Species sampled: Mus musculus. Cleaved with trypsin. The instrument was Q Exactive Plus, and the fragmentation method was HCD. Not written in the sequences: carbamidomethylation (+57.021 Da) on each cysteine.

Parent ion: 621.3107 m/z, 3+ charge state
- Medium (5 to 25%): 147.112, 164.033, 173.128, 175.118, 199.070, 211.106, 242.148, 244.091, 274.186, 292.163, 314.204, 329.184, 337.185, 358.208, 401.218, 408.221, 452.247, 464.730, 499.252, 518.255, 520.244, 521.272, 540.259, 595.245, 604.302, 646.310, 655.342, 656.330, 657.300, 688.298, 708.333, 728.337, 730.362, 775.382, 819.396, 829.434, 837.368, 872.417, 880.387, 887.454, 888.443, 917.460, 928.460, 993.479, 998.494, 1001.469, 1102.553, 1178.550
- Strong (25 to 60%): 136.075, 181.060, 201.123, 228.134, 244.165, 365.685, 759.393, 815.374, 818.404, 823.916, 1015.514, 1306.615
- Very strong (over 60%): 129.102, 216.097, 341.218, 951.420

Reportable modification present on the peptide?
Nope.

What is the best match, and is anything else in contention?
SQPPAAHAGQVYGEQPPK (99%)

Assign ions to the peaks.
129.102 (y1-H2O); 136.075 (immonium Y); 147.112 (y1); 199.070 (b2-NH3); 216.097 (b2); 244.165 (y2); 337.185 (internal PPAA); 341.218 (y3); 452.247 (y4-NH3); 604.302 (b12++); 655.342 (y6); 775.382 (y15++); 818.404 (y7); 823.916 (y16++); 917.460 (y8); 1102.553 (y10)

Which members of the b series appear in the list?
b2 and b12.

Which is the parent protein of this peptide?
Caskin-1 (Caskin1, Q6P9K8), residues 446 to 463.

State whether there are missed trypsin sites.
Count: 0.